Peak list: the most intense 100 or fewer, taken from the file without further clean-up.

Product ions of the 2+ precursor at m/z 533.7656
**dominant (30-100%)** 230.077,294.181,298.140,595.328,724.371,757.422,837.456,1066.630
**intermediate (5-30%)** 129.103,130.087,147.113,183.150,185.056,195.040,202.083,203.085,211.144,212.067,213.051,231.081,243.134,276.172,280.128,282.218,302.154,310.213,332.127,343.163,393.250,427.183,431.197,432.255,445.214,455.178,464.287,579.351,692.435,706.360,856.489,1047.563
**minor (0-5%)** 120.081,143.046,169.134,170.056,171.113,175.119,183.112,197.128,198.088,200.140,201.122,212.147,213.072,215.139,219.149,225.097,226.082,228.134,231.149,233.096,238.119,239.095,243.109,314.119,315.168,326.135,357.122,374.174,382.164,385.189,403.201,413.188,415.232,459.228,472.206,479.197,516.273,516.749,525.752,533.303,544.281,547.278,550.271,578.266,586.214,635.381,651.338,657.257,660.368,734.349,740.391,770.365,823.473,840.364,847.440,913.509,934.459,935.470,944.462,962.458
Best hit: DNIEMAVFK (99%)
Formula: C47H75N11O15S | Theoretical neutral mass: 1065.5165 Da | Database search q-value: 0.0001 | Source protein: LOW QUALITY PROTEIN: testis-expressed protein 2-like (LOC113492028, A0A7E5V9Z7) | Location: 755-763 | Taxon: Trichoplusia ni | Measured neutral mass: 1065.517 Da | Order taken from the database: D1-N2
Fragment assignments:
147.113 y1
294.181 y2
393.250 y3
464.287 y4
595.328 y5
724.371 y6
837.456 y7
230.077 b2
343.163 b3
472.206 b4
129.103 y1-H2O
130.087 y1-NH3
276.172 y2-H2O
706.360 y6-H2O
212.067 b2-H2O
213.051 b2-NH3
326.135 b3-NH3
455.178 b4-NH3
586.214 b5-NH3
657.257 b6-NH3
202.083 a2
315.168 a3
171.113 int(AV)
200.140 int(NI-CO)
203.085 int(MA)
215.139 int(IE-CO)
228.134 int(NI)
243.134 int(IE)
302.154 int(MAV)
314.119 int(EMA-H2O)
332.127 int(EMA)
374.174 int(IEM)
431.197 int(EMAV)
445.214 int(IEMA)
120.081 imm. F
213.072 b2-H2O isotope
231.081 b2 isotope

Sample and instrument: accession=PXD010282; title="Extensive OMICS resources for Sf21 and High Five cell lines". Species listed for the study: Spodoptera frugiperda and Trichoplusia ni. Experimental condition: strain: High Five; material: cells; extract: tryptic peptides, high pH reversed-phase prefractionated; method: MaxQuant Andromeda peak list, HCD FTMS. Protease: trypsin. Note that fragments of known charge are reported as if singly charged.